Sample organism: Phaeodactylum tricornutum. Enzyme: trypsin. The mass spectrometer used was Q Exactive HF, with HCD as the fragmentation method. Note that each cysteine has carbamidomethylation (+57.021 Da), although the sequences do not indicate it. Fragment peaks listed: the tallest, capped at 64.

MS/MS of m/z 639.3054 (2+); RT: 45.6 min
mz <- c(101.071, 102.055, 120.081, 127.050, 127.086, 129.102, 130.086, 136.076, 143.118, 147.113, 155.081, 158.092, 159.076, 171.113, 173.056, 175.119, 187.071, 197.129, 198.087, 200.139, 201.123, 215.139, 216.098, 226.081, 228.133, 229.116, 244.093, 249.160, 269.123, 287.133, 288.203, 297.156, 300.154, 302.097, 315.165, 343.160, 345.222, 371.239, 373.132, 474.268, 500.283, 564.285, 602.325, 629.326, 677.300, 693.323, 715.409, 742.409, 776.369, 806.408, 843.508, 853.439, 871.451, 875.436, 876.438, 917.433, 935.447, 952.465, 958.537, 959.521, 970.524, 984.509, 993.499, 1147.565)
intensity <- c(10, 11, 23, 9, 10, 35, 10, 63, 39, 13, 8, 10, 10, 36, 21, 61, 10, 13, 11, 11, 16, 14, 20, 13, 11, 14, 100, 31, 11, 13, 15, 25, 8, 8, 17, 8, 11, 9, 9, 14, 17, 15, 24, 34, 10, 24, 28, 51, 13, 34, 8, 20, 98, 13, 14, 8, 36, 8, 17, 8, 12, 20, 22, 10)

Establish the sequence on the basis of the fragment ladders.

Precursor: m/z 639.3054; charge: 2+; neutral mass: 1276.596 Da.

y-ion series, C-terminus onward, starting at 19.018 (water plus a proton):
y1 175.119: +156.101 = R
y2 288.203: +113.084 = L/I
y4 564.285: +276.082 = a gap consistent with E + M(+15.99)
y5 693.323: +129.038 = E
y6 806.408: +113.085 = L/I
y7 935.447: +129.039 = E
From: last y ion; to: whole peptide (MH+); difference: 342.16 = an open gap

b series, N-terminal residue first, counted from a proton (1.007):
b2 173.056: +172.049 = a gap consistent with D + G
b3 244.093: +71.037 = A
b4 343.160: +99.067 = V

The steps fix <gap 172.049>AVELE<gap 276.082>LR, where a mass stands for residues that they leave open. L stands for leucine or isoleucine, which have the same mass.

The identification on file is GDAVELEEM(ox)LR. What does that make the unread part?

GD weighs 172.048, for the gap of 172.049.
EM(ox) weighs 276.078, for the gap of 276.082.
Its calculated mass is 1276.597 Da, and the precursor gives 1276.596.

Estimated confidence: 99%
Labelled peaks: 102.055 imm. E, 158.092 y1-NH3, 173.056 b2, 175.119 y1, 216.098 a3, 226.081 b3-H2O, 244.093 b3, 288.203 y2, 300.154 int(AVE), 315.165 a4, 343.160 b4, 371.239 y3-CH4SO, 500.283 y4-CH4SO, 564.285 y4, 629.326 y5-CH4SO, 693.323 y5, 742.409 y6-CH4SO, 806.408 y6, 871.451 y7-CH4SO, 917.433 y7-H2O, 935.447 y7, 970.524 y8-CH4SO